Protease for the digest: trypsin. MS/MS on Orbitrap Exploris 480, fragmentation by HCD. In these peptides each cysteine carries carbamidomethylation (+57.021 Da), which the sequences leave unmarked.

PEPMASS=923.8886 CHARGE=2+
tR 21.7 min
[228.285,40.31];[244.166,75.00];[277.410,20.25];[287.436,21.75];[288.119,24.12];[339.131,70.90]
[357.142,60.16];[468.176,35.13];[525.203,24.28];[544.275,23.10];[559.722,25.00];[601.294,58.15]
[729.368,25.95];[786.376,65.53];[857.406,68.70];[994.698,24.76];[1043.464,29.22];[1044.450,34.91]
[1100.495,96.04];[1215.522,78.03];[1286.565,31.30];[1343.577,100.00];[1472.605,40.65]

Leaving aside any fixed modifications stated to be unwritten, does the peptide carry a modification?
No reportable modification.

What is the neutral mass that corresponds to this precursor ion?
1845.763 Da. Working: subtract the proton mass 1.00728 from the m/z, then multiply by 2.

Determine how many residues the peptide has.
Peptide length = 20 residues.

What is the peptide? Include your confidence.
EGSTEGADGGEAGQGGNEPK - near certain

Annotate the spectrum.
244.166 -> y2, 288.119 -> int TEG, 357.142 -> b4-H2O, 544.275 -> y5, 601.294 -> y6, 786.376 -> y8, 857.406 -> y9, 1043.464 -> y11, 1100.495 -> y12, 1215.522 -> y13, 1286.565 -> y14, 1343.577 -> y15, 1472.605 -> y16

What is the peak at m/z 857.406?
What appears at m/z 857.406 is y9, namely the last 9 residues (AGQGGNEPK), charge 1+.

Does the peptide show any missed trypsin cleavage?
No missed sites.